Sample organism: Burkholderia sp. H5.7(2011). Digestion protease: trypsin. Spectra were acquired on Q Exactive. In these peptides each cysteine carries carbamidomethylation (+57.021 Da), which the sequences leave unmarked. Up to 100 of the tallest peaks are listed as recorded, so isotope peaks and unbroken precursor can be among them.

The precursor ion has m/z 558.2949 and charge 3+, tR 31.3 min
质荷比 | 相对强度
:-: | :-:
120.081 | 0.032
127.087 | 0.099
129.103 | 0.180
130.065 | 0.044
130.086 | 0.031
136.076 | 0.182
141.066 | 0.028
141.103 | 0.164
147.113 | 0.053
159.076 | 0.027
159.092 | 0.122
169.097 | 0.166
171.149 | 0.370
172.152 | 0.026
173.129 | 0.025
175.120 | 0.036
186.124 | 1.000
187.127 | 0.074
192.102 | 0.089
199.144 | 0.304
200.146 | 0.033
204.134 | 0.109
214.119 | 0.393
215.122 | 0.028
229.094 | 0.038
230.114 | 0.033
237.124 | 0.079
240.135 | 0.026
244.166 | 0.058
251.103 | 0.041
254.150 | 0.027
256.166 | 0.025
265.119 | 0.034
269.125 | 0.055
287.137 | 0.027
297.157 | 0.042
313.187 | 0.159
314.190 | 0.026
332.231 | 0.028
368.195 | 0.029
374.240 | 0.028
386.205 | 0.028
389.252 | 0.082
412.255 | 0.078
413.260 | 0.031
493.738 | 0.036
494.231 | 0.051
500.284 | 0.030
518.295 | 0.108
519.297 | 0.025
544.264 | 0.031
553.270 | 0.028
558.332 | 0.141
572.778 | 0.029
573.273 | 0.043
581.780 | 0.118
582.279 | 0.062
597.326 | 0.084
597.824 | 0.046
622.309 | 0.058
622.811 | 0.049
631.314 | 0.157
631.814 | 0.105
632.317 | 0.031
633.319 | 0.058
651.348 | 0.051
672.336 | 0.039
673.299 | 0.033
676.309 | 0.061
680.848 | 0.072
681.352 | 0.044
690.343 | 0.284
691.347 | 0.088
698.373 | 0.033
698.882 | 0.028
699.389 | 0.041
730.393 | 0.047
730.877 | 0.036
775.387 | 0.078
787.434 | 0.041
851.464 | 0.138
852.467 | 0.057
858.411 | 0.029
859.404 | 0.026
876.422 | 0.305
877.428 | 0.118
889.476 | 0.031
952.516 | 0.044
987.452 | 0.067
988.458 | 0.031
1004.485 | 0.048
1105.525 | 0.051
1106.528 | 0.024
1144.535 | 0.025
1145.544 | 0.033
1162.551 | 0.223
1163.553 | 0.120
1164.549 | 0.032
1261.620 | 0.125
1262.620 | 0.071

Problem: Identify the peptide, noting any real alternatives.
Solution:
- NVVVVGTQWGDEGKGK [99%]

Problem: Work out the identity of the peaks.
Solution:
186.124	a2
214.119	b2
171.149	VV-CO internal
876.422	y8
199.144	VV internal
690.343	y7
1162.551	y11
129.103	y1-H2O
313.187	b3
631.314	y12++
1261.620	y12
159.092	Imm-W
1163.553	y11 isotope
581.780	y11++
877.428	y8 isotope
204.134	y2
518.295	y5
631.814	y12++ isotope
691.347	y7 isotope
389.252	y4
412.255	b4
187.127	a2 isotope
680.848	y13++
1262.620	y12 isotope
987.452	y9-NH3
582.279	y11++ isotope
633.319	y6
622.309	y12-H2O++
269.125	GTQ-H2O internal
147.113	y1
1105.525	y10
494.231	y9-NH3++
622.811	y12-H2O++ isotope
1004.485	y9
681.352	y13++ isotope
672.336	y7-H2O
493.738	y9-H2O++
1145.544	y11-H2O isotope
230.114	TQ internal
200.146	VV internal isotope
1164.549	y11 2nd isotope
130.086	y1-NH3
544.264	y10-H2O++
413.260	b4 isotope
988.458	y9-NH3 isotope
632.317	y12++ 2nd isotope
500.284	y5-H2O
858.411	y8-H2O
572.778	y11-H2O++
332.231	y3
553.270	y10++
386.205	VGTQ internal
141.066	GT-H2O internal
215.122	b2 isotope
159.076	GT internal
287.137	GTQ internal
172.152	VV-CO internal isotope
314.190	b3 isotope
859.404	y8-NH3
256.166	VVG internal
519.297	y5 isotope
1144.535	y11-H2O
1106.528	y10 isotope

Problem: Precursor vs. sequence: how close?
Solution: Theory gives m/z 558.2933; the error is then +2.9 ppm.